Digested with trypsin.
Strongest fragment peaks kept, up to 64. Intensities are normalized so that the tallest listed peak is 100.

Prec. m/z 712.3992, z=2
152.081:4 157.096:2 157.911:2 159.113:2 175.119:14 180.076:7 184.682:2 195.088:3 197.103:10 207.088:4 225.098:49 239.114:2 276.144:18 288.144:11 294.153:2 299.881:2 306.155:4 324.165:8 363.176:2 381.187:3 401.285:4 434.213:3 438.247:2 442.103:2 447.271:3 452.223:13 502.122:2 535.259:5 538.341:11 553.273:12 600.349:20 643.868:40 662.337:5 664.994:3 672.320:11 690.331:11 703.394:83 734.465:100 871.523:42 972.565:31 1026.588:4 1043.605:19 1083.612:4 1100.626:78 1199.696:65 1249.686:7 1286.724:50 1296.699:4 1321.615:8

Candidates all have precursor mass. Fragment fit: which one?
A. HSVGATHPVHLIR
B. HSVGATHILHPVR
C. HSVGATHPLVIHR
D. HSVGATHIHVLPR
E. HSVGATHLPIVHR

A. Matched b and y ions per candidate: 19 for A, 17 for B, 17 for C, 17 for D and 17 for E.

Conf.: almost certain
Ions assigned: 175.119 y1, 401.285 y3, 538.341 y4, 734.465 y6, 871.523 y7, 972.565 y8, 1043.605 y9, 1100.626 y10, 1199.696 y11, 600.349 y11^2, 1286.724 y12, 643.868 y12^2, 225.098 b2, 324.165 b3, 381.187 b4, 452.223 b5, 553.273 b6, 690.331 b7, 1249.686 b12, 1026.588 y9-NH3, 1083.612 y10-NH3, 207.088 b2-H2O, 306.155 b3-H2O, 363.176 b4-H2O, 434.213 b5-H2O, 535.259 b6-H2O, 672.320 b7-H2O, 197.103 a2, 662.337 a7, 703.394 prec-H2O^2, 157.096 internal VG, 239.114 internal TH, 447.271 internal PVHL